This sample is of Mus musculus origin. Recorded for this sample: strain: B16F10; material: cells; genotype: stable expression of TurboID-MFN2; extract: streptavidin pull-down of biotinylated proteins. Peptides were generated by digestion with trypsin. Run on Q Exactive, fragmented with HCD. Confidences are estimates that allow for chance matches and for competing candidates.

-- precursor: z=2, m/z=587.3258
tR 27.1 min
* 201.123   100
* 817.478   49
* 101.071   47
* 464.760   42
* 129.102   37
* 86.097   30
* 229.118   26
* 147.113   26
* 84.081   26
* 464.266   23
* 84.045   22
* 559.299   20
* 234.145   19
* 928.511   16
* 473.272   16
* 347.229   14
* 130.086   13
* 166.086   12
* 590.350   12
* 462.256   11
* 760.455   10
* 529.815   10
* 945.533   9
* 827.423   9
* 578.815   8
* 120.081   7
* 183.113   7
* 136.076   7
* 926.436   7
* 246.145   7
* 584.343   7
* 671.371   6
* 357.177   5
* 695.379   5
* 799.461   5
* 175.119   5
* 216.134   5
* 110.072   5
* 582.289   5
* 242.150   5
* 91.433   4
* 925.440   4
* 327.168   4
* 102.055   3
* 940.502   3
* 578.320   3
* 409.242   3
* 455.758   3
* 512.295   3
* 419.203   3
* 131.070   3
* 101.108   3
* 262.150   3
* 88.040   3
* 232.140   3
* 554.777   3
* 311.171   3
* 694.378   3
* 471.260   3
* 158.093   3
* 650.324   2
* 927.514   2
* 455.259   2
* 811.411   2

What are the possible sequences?
DLQGGIKDLSK - high, 99%

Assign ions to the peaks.
immonium Q-NH3 84.045
immonium K-NH3 84.081
immonium L/I 86.097
a1 88.040
immonium Q 101.071
immonium K 101.108
y1-H2O 129.102
y1-NH3 130.086
y1 147.113
a2 201.123
y2-H2O 216.134
b2 229.118
y2 234.145
internal LQ 242.150
y3 347.229
b3 357.177
y8 2+ 409.242
y4 462.256
y9-H2O 2+ 464.266
y9-NH3 2+ 464.760
y9 2+ 473.272
y10 2+ 529.815
p-H2O 2+ 578.320
p-NH3 2+ 578.815
y5 590.350
b7-NH3 695.379
y7 760.455
y8-H2O 799.461
y8 817.478
b8 827.423
y9-NH3 928.511
b9 940.502
y9 945.533

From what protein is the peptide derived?
RalA-binding protein 1 (Ralbp1, Q62172), residues 415 to 425.

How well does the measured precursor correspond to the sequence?
The calculated value is m/z 587.3273, and the resulting error is -2.6 ppm.

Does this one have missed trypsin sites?
1, on the C-terminal side of K7.

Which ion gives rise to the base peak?
Ion: a2. m/z: 201.123. Corresponds to the first 2 residues (DL), charge 1+, minus CO.